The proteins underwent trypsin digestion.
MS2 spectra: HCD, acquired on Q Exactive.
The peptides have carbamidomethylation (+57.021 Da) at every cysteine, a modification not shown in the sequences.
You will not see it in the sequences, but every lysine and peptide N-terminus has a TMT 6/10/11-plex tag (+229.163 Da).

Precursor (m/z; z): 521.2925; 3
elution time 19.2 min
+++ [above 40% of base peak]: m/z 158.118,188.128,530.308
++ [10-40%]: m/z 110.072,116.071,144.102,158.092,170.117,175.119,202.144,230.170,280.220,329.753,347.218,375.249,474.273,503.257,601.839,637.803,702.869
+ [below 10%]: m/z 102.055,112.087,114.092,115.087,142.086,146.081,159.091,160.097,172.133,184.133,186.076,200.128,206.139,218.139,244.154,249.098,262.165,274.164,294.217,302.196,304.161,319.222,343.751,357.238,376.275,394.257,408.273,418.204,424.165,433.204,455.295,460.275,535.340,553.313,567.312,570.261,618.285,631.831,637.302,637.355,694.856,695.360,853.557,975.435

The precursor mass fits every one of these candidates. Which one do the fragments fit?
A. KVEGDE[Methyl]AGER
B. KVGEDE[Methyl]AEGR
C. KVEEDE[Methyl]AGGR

Candidate C: KVEEDE[Methyl]AGGR.

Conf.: strong
Marked peaks: E immonium 102.055 | R-NH3 immonium 112.087 | y1-NH3+ 158.092 | y1+ 175.119 | intact tag 230.170 | b1++ 294.217 | b2++ 343.751 | b3++ 408.273 | y5+ 503.257 | b5++ 530.308 | b6++ 601.839 | y6+ 618.285 | b7++ 637.355 | y9+ 975.435